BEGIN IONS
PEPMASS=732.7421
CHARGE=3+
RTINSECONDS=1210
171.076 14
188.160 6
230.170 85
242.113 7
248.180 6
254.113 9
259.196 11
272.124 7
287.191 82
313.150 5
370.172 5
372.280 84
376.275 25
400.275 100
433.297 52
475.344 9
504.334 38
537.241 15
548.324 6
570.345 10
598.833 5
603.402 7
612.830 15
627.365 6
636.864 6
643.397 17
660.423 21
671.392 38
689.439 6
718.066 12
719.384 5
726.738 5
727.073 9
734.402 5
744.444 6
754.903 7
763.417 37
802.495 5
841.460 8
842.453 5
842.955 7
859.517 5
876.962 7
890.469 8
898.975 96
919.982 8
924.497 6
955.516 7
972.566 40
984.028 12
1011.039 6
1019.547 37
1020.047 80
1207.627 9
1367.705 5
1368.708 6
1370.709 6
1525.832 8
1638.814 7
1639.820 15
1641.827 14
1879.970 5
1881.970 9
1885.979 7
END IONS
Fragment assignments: 376.275 [y1], 433.297 [y2], 504.334 [y3], 603.402 [y4], 660.423 [y5], 802.495 [y7], 859.517 [y8], 287.191 [b1], 400.275 [b2], 643.397 [y5-NH3], 548.324 [y10-NH3^2], 841.460 [y17-H2O^2], 890.469 [y18-NH3^2], 259.196 [a1], 372.280 [a2], 726.738 [parent-H2O^3], 727.073 [parent-NH3^3], 313.150 [int. GTPG], 230.170 [whole tag]
Best match: (tmt)-GLPGTPGMSGRPGAAGVAGK(tmt)
Posterior probability: 85%
Other candidates: nothing close
Mods: a TMT 6/10/11-plex tag on the N-terminus and a TMT 6/10/11-plex tag on K20
Precursor mass error: -9.4 ppm
Backbone bonds with an ion: 9 of 19
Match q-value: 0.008

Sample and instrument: The material is from Haliotis discus hannai. Experimental condition: run type: fraction series; material: cerebral ganglion; time of day: 00:00 (group D) and 12:00 (group L) mixed in TMT set. Cleavage enzyme: trypsin. The mass spectrometer used was LTQ FT, with HCD as the fragmentation method.